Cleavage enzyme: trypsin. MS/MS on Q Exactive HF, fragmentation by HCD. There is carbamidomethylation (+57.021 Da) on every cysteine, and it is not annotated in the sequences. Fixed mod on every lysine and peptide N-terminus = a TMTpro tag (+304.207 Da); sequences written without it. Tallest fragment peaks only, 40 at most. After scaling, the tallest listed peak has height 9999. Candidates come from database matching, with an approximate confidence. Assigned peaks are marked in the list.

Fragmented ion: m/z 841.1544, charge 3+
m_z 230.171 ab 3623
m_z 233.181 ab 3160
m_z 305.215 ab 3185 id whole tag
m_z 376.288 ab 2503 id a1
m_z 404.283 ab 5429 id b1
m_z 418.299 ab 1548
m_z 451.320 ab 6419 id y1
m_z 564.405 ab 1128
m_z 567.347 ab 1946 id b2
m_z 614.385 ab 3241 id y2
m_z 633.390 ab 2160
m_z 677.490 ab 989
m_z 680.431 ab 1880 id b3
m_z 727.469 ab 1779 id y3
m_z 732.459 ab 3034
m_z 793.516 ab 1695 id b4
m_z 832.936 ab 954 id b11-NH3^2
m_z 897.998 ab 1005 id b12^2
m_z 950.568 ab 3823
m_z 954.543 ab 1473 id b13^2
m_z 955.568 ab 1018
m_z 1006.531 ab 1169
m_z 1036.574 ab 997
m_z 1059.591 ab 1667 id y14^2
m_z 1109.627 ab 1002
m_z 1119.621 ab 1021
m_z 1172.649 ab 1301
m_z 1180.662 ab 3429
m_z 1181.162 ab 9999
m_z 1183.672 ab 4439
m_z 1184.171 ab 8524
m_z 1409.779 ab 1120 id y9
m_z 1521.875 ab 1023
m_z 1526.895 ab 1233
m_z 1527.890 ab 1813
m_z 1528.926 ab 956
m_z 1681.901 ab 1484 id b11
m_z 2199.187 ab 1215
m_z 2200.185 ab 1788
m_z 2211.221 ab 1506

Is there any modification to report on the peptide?
No, there is none to report.

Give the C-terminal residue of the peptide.
Residue: lysine (K).

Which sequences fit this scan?
VYLLYRPGHYDILYK
Probability correct: 99%

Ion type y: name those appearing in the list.
y1, y2, y3, y9 and y14.

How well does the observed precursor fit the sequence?
The calculated value is m/z 841.1536, and the resulting error is +0.9 ppm.

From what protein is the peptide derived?
Ubiquitin thioesterase OTUB1 (OTUB1, Q96FW1), residues 257 to 271.